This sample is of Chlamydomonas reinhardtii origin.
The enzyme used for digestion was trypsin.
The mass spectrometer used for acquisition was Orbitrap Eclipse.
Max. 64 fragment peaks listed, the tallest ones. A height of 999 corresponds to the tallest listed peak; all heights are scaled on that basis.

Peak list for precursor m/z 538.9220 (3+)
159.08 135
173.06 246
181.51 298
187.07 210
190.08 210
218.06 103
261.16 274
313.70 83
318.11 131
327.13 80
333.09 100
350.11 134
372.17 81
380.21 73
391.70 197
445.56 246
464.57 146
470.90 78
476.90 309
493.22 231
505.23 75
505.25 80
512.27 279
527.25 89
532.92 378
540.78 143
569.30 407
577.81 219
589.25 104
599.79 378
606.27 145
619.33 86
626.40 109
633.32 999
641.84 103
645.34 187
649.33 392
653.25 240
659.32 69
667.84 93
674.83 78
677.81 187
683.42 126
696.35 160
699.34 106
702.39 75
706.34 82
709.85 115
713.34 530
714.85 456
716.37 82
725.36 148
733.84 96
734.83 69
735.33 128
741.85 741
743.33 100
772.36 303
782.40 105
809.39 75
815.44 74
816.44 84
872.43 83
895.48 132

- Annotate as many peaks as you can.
  159.08 -> a(2) | 187.07 -> b(2) | 261.16 -> y(2) | 318.11 -> b(3) | 372.17 -> y(6)^2+ | 476.90 -> y(12)^3+ | 505.23 -> y(4) | 505.25 -> b(9)^2+ | 532.92 -> p-H2O^3+ | 589.25 -> y(5)-NH3 | 599.79 -> y(10)^2+ | 606.27 -> y(5) | 649.33 -> y(11)^2+ | 677.81 -> b(12)^2+ | 706.34 -> y(12)-NH3^2+ | 714.85 -> y(12)^2+ | 734.83 -> b(13)^2+ | 743.33 -> y(6) | 772.36 -> y(13)^2+ | 872.43 -> b(8)

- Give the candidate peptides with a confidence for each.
  ADMVGRLEHTDENK (prob. 99%)